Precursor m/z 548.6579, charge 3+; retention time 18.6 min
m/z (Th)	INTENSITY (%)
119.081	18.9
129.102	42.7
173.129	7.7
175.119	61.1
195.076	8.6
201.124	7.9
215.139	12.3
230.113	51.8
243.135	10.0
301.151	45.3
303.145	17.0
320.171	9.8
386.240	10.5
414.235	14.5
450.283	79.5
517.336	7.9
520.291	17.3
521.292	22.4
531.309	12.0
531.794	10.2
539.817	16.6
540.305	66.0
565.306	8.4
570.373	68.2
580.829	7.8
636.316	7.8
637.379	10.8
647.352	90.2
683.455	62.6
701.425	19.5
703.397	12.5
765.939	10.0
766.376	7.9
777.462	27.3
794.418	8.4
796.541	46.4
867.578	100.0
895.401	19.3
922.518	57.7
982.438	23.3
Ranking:
  LEKITKDLADLKEK - highly likely
Calculated monoisotopic mass: 1642.9505 Da
Error: +0.8 ppm
Bond coverage: 6 of 13
Order not fixed by the main ion series: T5-L8, A9-D10, L11-K14
Ions assigned:
129.102	y1-H2O
521.292	y9-H2O++
701.425	y12++
703.397	y6
215.139	a2
637.379	y11++
386.240	y3-H2O
243.135	b2
765.939	y13++
517.336	y4
580.829	y10++
Likely interfering peptide: YRLVDFKR (2+, m/z 548.82): y1 175.119, b2 320.171, y3 450.283, b5 647.352, y6 777.462, b6 794.418, b7 922.518

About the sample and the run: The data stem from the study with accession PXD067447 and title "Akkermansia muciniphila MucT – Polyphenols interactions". organism=Akkermansia muciniphila ATCC BAA-835. Recorded for this sample: strain: MucT (ATCC BAA-835); material: cells; medium: basal medium; treatment: vehicle control; time: 12 h. Digestion of the proteins employed trypsin. Precursors were fragmented using HCD; instrument: Orbitrap Exploris 480.